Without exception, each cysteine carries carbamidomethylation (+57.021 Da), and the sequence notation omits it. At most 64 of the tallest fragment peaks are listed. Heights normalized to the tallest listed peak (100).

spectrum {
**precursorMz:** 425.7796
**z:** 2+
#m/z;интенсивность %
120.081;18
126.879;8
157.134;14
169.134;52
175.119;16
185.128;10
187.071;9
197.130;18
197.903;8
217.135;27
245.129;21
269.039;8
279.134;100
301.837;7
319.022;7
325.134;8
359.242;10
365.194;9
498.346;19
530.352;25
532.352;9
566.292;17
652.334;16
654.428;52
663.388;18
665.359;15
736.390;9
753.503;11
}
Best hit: unidentified

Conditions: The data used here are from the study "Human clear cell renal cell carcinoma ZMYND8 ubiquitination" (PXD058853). The sample was sourced from Homo sapiens. Sample details: strain: HEK293T; material: cell lysate immunoprecipitate; genotype: overexpression of tagged ZMYND8, ubiquitin and SPOP. Enzyme used for proteolysis: trypsin. These spectra were measured on LTQ Orbitrap Elite. Charge deconvolution was applied to those fragments whose charge was readable.